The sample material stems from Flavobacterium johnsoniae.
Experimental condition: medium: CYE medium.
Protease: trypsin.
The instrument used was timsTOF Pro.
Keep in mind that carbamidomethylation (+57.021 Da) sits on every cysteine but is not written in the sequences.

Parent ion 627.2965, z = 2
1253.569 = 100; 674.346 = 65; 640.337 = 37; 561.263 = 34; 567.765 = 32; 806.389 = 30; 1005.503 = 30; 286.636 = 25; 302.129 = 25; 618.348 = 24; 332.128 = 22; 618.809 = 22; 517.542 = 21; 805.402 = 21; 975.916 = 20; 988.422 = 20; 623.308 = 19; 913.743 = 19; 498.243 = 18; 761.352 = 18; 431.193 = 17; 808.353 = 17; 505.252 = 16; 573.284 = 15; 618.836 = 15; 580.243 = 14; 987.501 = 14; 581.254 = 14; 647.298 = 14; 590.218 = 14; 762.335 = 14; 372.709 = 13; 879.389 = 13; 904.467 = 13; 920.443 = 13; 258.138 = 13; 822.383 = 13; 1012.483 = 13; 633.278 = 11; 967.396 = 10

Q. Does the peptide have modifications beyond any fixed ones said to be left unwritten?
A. Yes, the following: oxidation on M2.

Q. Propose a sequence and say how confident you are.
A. TM[+15.9949]TVMLGENNK
Confidence: very strong, 99%

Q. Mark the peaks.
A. 561.26 (y5), 674.35 (y6), 805.40 (y7), 904.47 (y8), 1005.50 (y9), 580.24 (b5), 879.39 (b8), 987.50 (y9-18), 567.77 (y10-18^2+), 332.13 (b3-18), 431.19 (b4-18)

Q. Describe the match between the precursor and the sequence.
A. Calculated m/z: 627.2969; error: -0.6 ppm.

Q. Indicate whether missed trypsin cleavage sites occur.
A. Missed sites: 0.

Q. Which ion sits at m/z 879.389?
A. m/z 879.389 is labelled b8, which refers to the first 8 residues (TMTVMLGE), charge 1+.

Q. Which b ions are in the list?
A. b5 and b8.